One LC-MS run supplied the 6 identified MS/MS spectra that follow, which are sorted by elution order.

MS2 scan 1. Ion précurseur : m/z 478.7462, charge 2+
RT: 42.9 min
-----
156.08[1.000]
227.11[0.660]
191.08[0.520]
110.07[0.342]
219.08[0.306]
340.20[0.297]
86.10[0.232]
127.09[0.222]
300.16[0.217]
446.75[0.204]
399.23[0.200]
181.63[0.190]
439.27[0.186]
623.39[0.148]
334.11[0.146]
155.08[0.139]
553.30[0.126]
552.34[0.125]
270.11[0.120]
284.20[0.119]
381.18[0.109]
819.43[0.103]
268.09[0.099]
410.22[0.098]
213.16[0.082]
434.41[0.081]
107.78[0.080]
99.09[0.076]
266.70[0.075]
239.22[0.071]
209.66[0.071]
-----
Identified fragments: y1 +H at 156.08; y2 +A at 227.11; y3 +I at 340.20; y4 +V at 439.27; y6 +AL at 623.39; b2 +M[Oxidation]A at 219.08; b3 +D at 334.11; b2-CH4SO at 155.08; b3-CH4SO at 270.11; b6-CH4SO at 553.30; a2 at 191.08; precursor-CH4SO^2 at 446.75; internal LV at 213.16; internal ALV at 284.20; internal DAL at 300.16; internal DALV at 399.23; imm(L/I) at 86.10; imm(H) at 110.07
Potential peptides:
#1 M[Oxidation]ADALVIAH, very strong
Modified residues: oxidation on M1 | Error: -1.9 ppm | Cleavages seen: 6 of 8 | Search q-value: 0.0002

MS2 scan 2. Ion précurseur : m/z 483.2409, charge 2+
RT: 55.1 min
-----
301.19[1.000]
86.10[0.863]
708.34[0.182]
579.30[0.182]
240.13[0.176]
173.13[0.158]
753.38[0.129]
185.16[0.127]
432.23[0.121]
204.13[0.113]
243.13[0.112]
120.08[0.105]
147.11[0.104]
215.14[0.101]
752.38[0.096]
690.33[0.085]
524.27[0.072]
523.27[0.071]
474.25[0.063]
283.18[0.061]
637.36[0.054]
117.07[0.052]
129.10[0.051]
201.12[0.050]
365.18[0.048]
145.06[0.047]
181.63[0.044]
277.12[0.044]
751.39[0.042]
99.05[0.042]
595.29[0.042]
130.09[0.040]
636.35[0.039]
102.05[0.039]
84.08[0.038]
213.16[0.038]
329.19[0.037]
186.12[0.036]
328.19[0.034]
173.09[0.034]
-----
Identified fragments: y1 +K at 147.11; y2 +G at 204.13; y3 +P at 301.19; y4 +M at 432.23; y5 +F at 579.30; y6 +E at 708.34; b2 +GS at 145.06; y1-H2O at 129.10; y1-NH3 at 130.09; y2-H2O at 186.12; y3-H2O at 283.18; y6-H2O at 690.33; b3-H2O at 240.13; a2 at 117.07; internal SL-CO at 173.13; internal SL at 201.12; internal LE-CO at 215.14; internal LE at 243.13; internal EF at 277.12; imm(K-NH3) at 84.08; imm(L/I) at 86.10; imm(E) at 102.05; imm(F) at 120.08
Potential peptides:
#1 GSLEFMPGK, very strong
Modified residues: none | Error: -1.6 ppm | Cleavages seen: 7 of 8 | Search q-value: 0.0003

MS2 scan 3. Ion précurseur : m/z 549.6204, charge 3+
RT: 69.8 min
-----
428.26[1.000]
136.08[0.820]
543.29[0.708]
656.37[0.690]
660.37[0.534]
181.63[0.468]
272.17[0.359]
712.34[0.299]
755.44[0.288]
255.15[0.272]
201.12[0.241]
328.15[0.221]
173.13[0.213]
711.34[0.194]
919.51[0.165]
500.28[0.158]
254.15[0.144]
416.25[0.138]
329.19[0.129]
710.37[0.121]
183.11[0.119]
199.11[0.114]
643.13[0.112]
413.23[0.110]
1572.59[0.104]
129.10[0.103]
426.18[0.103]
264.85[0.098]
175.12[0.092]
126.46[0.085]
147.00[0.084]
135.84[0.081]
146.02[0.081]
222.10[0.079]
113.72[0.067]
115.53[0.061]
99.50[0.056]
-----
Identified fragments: y1 +R at 175.12; y2 +P at 272.17; y4 +GV at 428.26; y5 +D at 543.29; y6 +L at 656.37; y7 +V at 755.44; b2 +VT at 201.12; y2-NH3 at 255.15; b2-H2O at 183.11; b3-H2O at 254.15; b9-H2O at 711.34; a2 at 173.13; imm(Y) at 136.08
Potential peptides:
#1 VTAAGGNASYVLDGVPR, strong
Modified residues: none | Error: -1.8 ppm | Cleavages seen: 7 of 16 | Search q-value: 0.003

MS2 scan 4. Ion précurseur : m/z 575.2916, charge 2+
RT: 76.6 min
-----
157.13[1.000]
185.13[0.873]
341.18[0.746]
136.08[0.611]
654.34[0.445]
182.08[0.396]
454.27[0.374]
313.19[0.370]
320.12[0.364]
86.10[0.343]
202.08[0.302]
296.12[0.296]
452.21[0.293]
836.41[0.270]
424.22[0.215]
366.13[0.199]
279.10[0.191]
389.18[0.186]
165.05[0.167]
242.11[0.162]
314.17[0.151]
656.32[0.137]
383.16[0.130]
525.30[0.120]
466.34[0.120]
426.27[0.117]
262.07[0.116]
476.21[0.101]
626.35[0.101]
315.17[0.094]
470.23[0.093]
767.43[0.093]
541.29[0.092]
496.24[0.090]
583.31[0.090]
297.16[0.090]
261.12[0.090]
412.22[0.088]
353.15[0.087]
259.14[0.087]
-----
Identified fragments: y1 +Y at 182.08; y2 +N at 296.12; y3 +S at 383.16; y4 +I at 496.24; y8 at 836.41; b2 +AL at 185.13; b3 +E at 314.17; b7 at 654.34; b8 +I at 767.43; y2-NH3 at 279.10; y3-NH3 at 366.13; a2 at 157.13; a7 at 626.35; internal SN at 202.08; internal PSG at 242.11; internal ISN-H2O at 297.16; internal ISN at 315.17; internal PSGV at 341.18; internal PSGVI at 454.27; imm(L/I) at 86.10; imm(Y) at 136.08
Potential peptides:
#1 ALEPSGVISNY, very strong
Modified residues: none | Error: -2.4 ppm | Cleavages seen: 6 of 10 | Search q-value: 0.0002

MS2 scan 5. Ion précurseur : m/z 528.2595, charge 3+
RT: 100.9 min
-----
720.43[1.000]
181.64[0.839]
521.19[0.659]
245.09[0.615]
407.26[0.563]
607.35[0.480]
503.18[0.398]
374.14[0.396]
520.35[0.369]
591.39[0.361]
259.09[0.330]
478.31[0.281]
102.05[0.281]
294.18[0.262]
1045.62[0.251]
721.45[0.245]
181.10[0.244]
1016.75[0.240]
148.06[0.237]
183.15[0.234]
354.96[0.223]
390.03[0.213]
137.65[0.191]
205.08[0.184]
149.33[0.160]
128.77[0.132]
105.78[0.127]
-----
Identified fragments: y1 +E at 148.06; y4 +PM[Oxidation]E at 521.19; b4 at 407.26; b5 +L at 520.35; b6 +A at 591.39; b7 +E at 720.43; y2-H2O at 259.09; y4-H2O at 503.18; a2 at 183.15; internal PM[Oxidation] at 245.09; internal PPV at 294.18; internal PM[Oxidation]E at 374.14; internal PPVLA at 478.31; internal PPVLAE at 607.35; imm(E) at 102.05
Potential peptides:
#1 IPPVLAELNDPM[Oxidation]EE, strong
Modified residues: oxidation on M12 | Error: -1.9 ppm | Cleavages seen: 6 of 13 | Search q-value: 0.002

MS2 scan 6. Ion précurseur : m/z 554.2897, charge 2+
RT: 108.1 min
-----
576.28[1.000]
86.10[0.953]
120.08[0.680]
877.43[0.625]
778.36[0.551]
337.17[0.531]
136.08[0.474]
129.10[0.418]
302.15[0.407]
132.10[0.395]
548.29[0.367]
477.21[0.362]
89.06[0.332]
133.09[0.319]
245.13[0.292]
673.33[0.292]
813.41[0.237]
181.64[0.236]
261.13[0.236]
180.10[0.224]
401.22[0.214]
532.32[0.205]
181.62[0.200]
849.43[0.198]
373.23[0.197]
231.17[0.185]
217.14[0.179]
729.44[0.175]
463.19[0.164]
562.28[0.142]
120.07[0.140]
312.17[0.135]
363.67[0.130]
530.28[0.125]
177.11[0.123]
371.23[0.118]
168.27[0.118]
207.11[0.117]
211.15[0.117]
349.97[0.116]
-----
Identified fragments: y1 +L at 132.10; y2 +V at 231.17; y5 +PFG at 532.32; b2 +LM[Oxidation] at 261.13; b4 +TD at 477.21; b5 +V at 576.28; b6 +P at 673.33; b8 +FG at 877.43; a5 at 548.29; a8 at 849.43; internal PF-CO at 217.14; internal PF at 245.13; internal PFG at 302.15; internal VPFG at 401.22; internal M[Oxidation]TDV at 463.19; imm(L/I) at 86.10; imm(F) at 120.08
Potential peptides:
#1 LM[Oxidation]TDVPFGVL, very strong
Modified residues: oxidation on M2 | Error: -3.0 ppm | Cleavages seen: 6 of 9 | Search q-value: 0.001

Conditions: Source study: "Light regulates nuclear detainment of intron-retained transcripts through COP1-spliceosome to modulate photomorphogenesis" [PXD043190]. The specimen is from Arabidopsis thaliana. Protease for the digest: trypsin. MS/MS on Orbitrap Fusion, fragmentation by HCD.